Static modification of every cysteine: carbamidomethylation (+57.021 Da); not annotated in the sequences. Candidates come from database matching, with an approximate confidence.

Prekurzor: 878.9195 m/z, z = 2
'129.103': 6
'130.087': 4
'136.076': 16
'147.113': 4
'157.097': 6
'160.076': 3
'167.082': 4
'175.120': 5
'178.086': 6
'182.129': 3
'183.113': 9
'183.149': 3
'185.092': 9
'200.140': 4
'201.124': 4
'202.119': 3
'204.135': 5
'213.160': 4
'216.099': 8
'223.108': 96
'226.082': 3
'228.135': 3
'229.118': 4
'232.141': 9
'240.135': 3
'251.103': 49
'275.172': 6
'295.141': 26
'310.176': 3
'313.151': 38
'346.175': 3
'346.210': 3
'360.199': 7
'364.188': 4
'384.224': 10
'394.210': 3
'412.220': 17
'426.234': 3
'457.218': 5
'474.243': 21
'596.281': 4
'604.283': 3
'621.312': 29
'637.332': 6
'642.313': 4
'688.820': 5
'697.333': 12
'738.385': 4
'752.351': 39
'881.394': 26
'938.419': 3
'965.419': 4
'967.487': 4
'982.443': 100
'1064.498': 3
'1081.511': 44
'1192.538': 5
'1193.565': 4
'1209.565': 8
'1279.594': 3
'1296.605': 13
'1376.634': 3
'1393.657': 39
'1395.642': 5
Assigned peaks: y1 +R 175.120 | y2 +G 232.141 | y3 +Q 360.199 | y4 +N 474.243 | y5 +F 621.312 | y6 +M 752.351 | y7 +E 881.394 | y8 +T 982.443 | y9 +V 1081.511 | y10 +Q 1209.565 | y11 +S 1296.605 | y12 +P 1393.657 | y12(2+) 697.333 | b2 +SY 251.103 | b3 +L 364.188 | y4-NH3 457.218 | y5-NH3 604.283 | y8-NH3 965.419 | y10-NH3 1192.538 | y10-H2O(2+) 596.281 | y12-NH3 1376.634 | y12-NH3(2+) 688.820 | b3-H2O 346.175 | a2 223.108 | int. PS-CO 157.097 | int. PS-H2O 167.082 | int. VT-H2O 183.113 | int. PS 185.092 | int. QV-CO 200.140 | int. VT 201.124 | int. SQ 216.099 | int. QV 228.135 | int. PSQ-H2O 295.141 | int. PSQ 313.151 | int. PSQV 412.220 | int. LPSQ 426.234 | int. PSQVTE 642.313 | Imm-Y 136.076
Candidate: SYLPSQVTEMFNQGR - 99%
Modified residues: none
Chemical formula: C76H117N21O25S
Precursor error: -0.3 ppm
Backbone bonds with an ion: 13 of 14
Protein: WD repeat domain phosphoinositide-interacting protein 2 (WIPI2, Q9Y4P8)
Residues: 304-318
Taxon: Homo sapiens
Precursor neutral mass: 1755.824 Da
Residues the ladder does not order: S1-Y2

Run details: In terms of species, the sample is from Homo sapiens. How were the ions fragmented? By HCD.